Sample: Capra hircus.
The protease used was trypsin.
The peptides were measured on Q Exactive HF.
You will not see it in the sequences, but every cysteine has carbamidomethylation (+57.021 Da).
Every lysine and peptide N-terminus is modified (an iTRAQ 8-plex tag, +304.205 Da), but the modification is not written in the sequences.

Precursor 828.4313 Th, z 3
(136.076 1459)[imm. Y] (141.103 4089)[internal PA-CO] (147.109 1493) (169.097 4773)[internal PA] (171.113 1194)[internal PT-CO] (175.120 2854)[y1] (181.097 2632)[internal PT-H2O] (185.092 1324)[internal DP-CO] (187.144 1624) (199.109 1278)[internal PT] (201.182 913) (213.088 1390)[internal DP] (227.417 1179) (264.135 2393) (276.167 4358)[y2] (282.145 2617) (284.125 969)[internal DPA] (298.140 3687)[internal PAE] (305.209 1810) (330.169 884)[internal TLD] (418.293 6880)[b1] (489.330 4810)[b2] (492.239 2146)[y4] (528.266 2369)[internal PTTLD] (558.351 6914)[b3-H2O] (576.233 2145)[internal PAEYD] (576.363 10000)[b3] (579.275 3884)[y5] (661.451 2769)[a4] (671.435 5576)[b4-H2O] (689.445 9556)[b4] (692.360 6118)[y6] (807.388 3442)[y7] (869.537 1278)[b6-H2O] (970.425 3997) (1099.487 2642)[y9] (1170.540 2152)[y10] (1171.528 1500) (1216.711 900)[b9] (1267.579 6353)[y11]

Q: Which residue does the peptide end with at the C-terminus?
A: R, arginine.

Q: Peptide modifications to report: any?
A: None.

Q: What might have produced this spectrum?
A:
#1 LASLPTTLDPAEYDISSETR - 0.99

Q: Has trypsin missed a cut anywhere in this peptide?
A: Zero missed sites.

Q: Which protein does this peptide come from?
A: NADH dehydrogenase [ubiquinone] 1 beta subcomplex subunit 4 (A0A8C2NJA7), residues 11 to 30; number of other genes with the same peptide: 2.

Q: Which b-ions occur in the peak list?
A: b1, b2, b3, b4 and b9.